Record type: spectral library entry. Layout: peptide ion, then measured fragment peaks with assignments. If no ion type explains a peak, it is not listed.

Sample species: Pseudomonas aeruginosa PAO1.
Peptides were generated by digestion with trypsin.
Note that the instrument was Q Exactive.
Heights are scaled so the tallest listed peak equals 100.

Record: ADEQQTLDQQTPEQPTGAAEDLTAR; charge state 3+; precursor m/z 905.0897
[187.071,3.29] "b(2)"; [199.107,7.32] "int. TP"; [227.102,11.18] "int. PE"; [230.113,3.71] "int. QT"; [240.097,7.15] "int. EQ-H2O"
[244.093,2.72] "int. DQ"; [246.156,2.57] "y(2)"; [257.124,4.75] "int. QQ"; [258.108,4.22] "int. EQ"; [316.115,3.44] "b(3)"
[327.165,3.99] "int. QTP"; [347.202,3.33] "y(3)"; [355.161,29.88] "int. PEQ"; [358.171,2.32] "int. QQT"; [444.172,6.88] "b(4)"
[456.207,3.98] "int. QTPE"; [460.288,9.33] "y(4)"; [473.198,5.65] "int. DQQT"; [551.282,17.53] "y(11)²⁺"; [572.233,8.82] "b(5)"
[575.315,6.62] "y(5)"; [606.302,8.84] "y(12)-H2O²⁺"; [655.266,3.58] "b(6)-H2O"; [673.279,6.15] "b(6)"; [687.329,3.08] "y(6)-NH3"
[704.360,8.05] "y(6)"; [719.352,3.27] "y(14)-H2O²⁺"; [719.846,5.96] "y(14)-NH3²⁺"; [728.358,13.65] "y(14)²⁺"; [768.350,7.15] "b(7)-H2O"
[769.343,3.70] "b(7)-NH3"; [775.393,15.89] "y(7)"; [778.879,5.66] "y(15)²⁺"; [786.364,7.68] "b(7)"; [846.428,5.34] "y(8)"
[901.389,4.06] "b(8)"; [903.453,23.17] "y(9)"; [1004.498,12.01] "y(10)"; [1029.454,4.38] "b(9)"; [1083.551,8.02] "y(11)-H2O"
[1101.553,100.00] "y(11)"; [1157.496,4.26] "b(10)"; [1212.579,4.68] "y(12)-NH3"; [1229.611,5.09] "y(12)"; [1240.541,4.02] "b(11)-H2O"
[1241.541,4.49] "b(11)-NH3"; [1258.552,10.16] "b(11)"; [1358.652,3.28] "y(13)"; [1437.707,2.55] "y(14)-H2O"; [1438.680,4.03] "y(14)-NH3"
[1455.709,27.44] "y(14)"; [1556.750,3.50] "y(15)"
Probability correct: 99%

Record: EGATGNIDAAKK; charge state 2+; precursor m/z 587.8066
[84.082,11.40] "K-NH3 immonium"; [129.102,35.30] "y(1)-H2O"; [130.086,9.06] "y(1)-NH3"; [147.113,32.42] "y(1)"; [169.061,11.55] "b(2)-H2O"
[187.072,34.59] "b(2)"; [230.113,6.68] "a(3)"; [240.097,10.82] "b(3)-H2O"; [258.108,20.24] "b(3)"; [275.207,19.08] "y(2)"
[341.145,29.57] "b(4)-H2O"; [346.244,11.59] "y(3)"; [398.167,7.05] "b(5)-H2O"; [408.731,17.68] "y(8)²⁺"; [417.283,30.25] "y(4)"
[459.258,26.81] "y(9)²⁺"; [494.772,11.41] "y(10)²⁺"; [512.211,7.06] "b(6)-H2O"; [514.282,8.83] "y(11)-H2O²⁺"; [523.286,18.54] "y(11)²⁺"
[532.310,53.91] "y(5)"; [578.803,85.06] "precursor-H2O²⁺"; [625.290,10.89] "b(7)-H2O"; [626.286,8.25] "b(7)-NH3"; [643.298,6.40] "b(7)"
[645.396,18.26] "y(6)"; [759.435,27.59] "y(7)"; [799.425,7.28] "y(8)-NH3"; [816.458,100.00] "y(8)"; [917.512,43.21] "y(9)"
Probability correct: 99%

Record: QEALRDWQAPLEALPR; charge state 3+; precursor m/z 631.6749
[159.092,5.95] "W immonium"; [169.097,6.21] "int. AP"; [175.119,36.47] "y(1)"; [183.149,27.95] "int. PL-CO"; [211.143,17.54] "int. PL"
[255.144,10.80] "y(2)-NH3"; [258.107,6.02] "b(2)"; [272.173,9.92] "y(2)"; [340.185,11.77] "int. PLE"; [398.240,27.15] "y(7)²⁺"
[456.293,23.36] "y(4)"; [505.242,27.98] "b(8)-H2O²⁺"; [541.263,11.63] "b(9)-NH3²⁺"; [585.334,52.93] "y(5)"; [625.663,37.04] "precursor-H2O³⁺"
[625.998,62.11] "precursor-NH3³⁺"; [696.326,16.92] "b(6)-NH3"; [698.421,35.25] "y(6)"; [782.929,6.51] "y(13)²⁺"; [795.473,100.00] "y(7)"
[818.453,21.77] "y(14)²⁺"; [866.511,25.49] "y(8)"; [882.417,15.08] "b(7)-NH3"; [899.440,12.18] "b(7)"; [1010.458,9.94] "b(8)-NH3"
[1070.541,11.80] "a(9)"; [1081.498,20.23] "b(9)-NH3"; [1098.527,18.33] "b(9)"
Probability correct: 90%

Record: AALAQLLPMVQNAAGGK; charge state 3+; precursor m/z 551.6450
[129.102,46.07] "y(1)-H2O"; [200.103,22.26] "int. AAG"; [256.164,22.97] "b(3)"; [261.158,67.07] "y(3)"; [313.185,25.16] "int. LAQ"
[327.203,18.54] "b(4)"; [328.167,13.03] "int. PMV"; [332.195,31.79] "y(4)"; [403.228,13.23] "y(5)"; [455.260,23.60] "b(5)"
[486.748,45.12] "y(10)²⁺"; [517.270,30.82] "y(6)"; [568.345,40.29] "b(6)"; [628.302,21.33] "y(7)-NH3"; [645.327,37.84] "y(7)"
[681.429,17.93] "b(7)"; [744.397,43.61] "y(8)"; [875.443,22.18] "y(9)"; [972.490,100.00] "y(10)"
Probability correct: 99%